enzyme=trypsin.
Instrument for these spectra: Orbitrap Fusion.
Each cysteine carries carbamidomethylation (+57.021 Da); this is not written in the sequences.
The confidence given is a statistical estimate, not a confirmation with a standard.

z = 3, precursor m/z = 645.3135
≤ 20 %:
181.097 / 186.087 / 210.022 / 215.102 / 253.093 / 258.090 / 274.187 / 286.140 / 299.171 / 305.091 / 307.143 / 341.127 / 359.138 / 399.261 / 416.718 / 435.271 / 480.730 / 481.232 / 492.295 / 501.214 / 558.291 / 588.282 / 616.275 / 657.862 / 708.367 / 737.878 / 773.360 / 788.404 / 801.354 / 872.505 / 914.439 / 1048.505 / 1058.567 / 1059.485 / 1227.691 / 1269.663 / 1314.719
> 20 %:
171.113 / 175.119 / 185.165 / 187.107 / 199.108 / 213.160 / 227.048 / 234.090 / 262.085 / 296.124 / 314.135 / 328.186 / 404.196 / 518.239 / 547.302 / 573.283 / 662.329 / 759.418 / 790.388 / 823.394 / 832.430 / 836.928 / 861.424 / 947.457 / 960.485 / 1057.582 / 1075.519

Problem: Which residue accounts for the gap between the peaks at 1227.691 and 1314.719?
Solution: Peak-to-peak difference 87.028; matches serine (S), residue mass 87.032.

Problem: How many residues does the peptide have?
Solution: 17 residues in total.

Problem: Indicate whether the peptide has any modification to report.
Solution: Negative.

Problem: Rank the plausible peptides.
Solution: TCPTCSGLGQIIKNPCK, confident

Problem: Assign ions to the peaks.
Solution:
307.143: y2 +CK
404.196: y3 +P
518.239: y4 +N
759.418: y6 +IK
872.505: y7 +I
1057.582: y9 +GQ
1227.691: y11 +GL
1314.719: y12 +S
657.862: y12^2
737.878: y13^2 +C
788.404: y14^2 +T
836.928: y15^2 +P
558.291: y15^3
262.085: b2 +TC
359.138: b3 +P
501.214: y4-NH3
341.127: b3-H2O
234.090: a2
299.171: int. LGQ
305.091: int. CSG
616.275: int. PTCSGL
Probable second peptide in the scan: GSPTDPNADFLR, charge 2, m/z 645.31; its peaks: y1 175.119, y3 435.271, y7 832.430, y8 947.457, y9 1048.505